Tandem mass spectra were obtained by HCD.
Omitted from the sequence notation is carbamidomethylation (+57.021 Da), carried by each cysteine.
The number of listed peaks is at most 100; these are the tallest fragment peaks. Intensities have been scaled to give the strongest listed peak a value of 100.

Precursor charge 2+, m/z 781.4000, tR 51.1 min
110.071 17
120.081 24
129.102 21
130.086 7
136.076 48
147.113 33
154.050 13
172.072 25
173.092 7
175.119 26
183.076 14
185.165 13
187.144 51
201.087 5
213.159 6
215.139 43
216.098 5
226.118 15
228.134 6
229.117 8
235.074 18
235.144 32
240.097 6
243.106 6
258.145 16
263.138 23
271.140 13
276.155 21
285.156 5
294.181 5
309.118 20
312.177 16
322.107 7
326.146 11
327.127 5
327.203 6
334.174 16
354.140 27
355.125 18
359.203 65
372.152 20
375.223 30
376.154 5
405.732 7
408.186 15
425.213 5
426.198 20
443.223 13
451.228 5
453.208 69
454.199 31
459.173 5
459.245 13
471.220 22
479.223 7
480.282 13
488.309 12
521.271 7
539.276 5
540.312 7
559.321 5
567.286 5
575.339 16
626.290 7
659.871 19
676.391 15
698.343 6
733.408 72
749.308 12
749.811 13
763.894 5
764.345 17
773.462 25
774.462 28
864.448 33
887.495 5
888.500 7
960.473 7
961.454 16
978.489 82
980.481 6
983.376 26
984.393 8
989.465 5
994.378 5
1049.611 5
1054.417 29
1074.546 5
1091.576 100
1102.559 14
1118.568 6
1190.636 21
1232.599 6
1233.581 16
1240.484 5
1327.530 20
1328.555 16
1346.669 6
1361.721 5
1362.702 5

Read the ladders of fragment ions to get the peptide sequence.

The precursor's neutral mass is 1560.785 Da, given m/z 781.4000 and charge 2+.

y fragments, read from the C-terminus, starting with one water and one proton (19.018):
y1 147.113: +128.095 = K
y2 276.155: +129.042 = E
y3 375.223: +99.068 = V
y4 488.309: +113.086 = L/I
y5 575.339: +87.030 = S
y6 676.391: +101.052 = T
y7 733.408: +57.017 = G
y8 864.448: +131.040 = M
y9 978.489: +114.041 = N
y10 1091.576: +113.087 = L/I
y11 1190.636: +99.060 = V
Remainder from the last y ion to MH+: 371.16 = unidentified residues

b ions: N-terminus first, starting mass one proton (1.007):
b2 201.087: +200.080 = a gap, perhaps A + E
b4 372.152: +171.065 = a gap, perhaps G + N
b5 471.220: +99.068 = V
b7 698.343: +227.123 = a gap, perhaps A + R, or L/I + N, or Q + V

Putting the steps together: <200.080><171.065>VLNMGTSLVEK. This is not a full sequence. L is written for L/I.

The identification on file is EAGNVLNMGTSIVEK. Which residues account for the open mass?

- EA: calculated 200.080, observed 200.080
- GN: calculated 171.064, observed 171.065
Peptide mass: 1560.782 Da (calculated).

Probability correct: 0.99
Assignments: {"129.102": "y1-18", "130.086": "y1-17", "147.113": "y1", "172.072": "internal GN", "173.092": "a2", "183.076": "b2-18", "185.165": "internal VL-28", "201.087": "b2", "213.159": "internal VL", "228.134": "internal LN", "229.117": "internal VE", "240.097": "b3-18", "243.106": "internal AGN", "258.145": "y2-18", "271.140": "internal GNV", "276.155": "y2", "327.203": "internal NVL", "354.140": "b4-18", "355.125": "b4-17", "372.152": "b4", "375.223": "y3", "443.223": "a5", "453.208": "b5-18", "471.220": "b5", "488.309": "y4", "575.339": "y5", "676.391": "y6", "698.343": "b7", "733.408": "y7", "864.448": "y8", "960.473": "y9-18", "978.489": "y9", "1074.546": "y10-17", "1091.576": "y10", "1190.636": "y11"}